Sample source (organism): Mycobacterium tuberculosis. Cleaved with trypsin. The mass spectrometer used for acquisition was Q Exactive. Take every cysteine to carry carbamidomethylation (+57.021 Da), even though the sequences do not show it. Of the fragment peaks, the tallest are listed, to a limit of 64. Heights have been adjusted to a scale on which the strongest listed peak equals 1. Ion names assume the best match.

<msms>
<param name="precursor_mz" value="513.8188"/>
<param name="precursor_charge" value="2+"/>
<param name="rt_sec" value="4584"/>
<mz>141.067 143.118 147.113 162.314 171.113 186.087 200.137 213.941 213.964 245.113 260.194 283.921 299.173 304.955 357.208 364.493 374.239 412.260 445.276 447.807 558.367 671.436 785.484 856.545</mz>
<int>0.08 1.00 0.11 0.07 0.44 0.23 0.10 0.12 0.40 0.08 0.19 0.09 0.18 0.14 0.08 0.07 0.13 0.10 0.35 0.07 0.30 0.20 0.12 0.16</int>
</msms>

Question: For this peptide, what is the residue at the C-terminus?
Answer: Lysine, i.e. K.

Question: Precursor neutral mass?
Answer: The neutral mass is 1025.623 Da, from (m/z − 1.00728) × 2.

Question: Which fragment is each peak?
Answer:
147.113: y1 +K
260.194: y2 +L
374.239: y3 +N
445.276: y4 +A
558.367: y5 +L
671.436: y6 +L
785.484: y7 +N
171.113: b2 +GL
357.208: y3-17
143.118: a2
186.087: int(AN)
299.173: int(LAN)

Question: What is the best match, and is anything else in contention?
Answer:
1. GLANLLANLK (almost certain, 99%)

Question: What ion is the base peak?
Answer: The signal at m/z 143.118 corresponds to a2, namely the first 2 residues (GL), charge 1+, minus CO.

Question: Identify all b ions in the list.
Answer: b2.

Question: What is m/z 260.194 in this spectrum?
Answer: The peak at m/z 260.194 is assigned to y2, which represents the last 2 residues (LK), charge 1+.

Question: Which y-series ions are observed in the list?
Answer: y1, y2, y3, y4, y5, y6 and y7.